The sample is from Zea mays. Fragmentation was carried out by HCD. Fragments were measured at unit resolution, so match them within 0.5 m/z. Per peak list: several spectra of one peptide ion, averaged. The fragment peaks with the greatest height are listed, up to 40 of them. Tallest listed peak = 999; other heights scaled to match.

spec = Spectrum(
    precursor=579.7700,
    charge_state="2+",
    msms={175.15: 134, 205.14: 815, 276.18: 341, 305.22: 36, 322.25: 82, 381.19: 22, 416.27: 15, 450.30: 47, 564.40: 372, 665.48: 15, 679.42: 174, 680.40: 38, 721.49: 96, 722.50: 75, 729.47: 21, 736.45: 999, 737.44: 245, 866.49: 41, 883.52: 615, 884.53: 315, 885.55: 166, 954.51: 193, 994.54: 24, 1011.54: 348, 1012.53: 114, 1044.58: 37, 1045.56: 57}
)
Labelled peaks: 175.15 [y1] | 205.14 [b2] | 276.18 [b3] | 305.22 [y2-NH3] | 322.25 [y2] | 450.30 [y3] | 564.40 [y4] | 679.42 [y5] | 680.40 [y5 M+1] | 736.45 [y6] | 737.44 [y6 M+1] | 866.49 [y7-NH3] | 883.52 [y7] | 884.53 [y7 M+1] | 954.51 [y8] | 994.54 [y9-NH3] | 1011.54 [y9] | 1012.53 [y9 M+1]
Candidate peptides:
1. FGAFGDNQFR (0.99)
Monoisotopic mass: 1157.5254 Da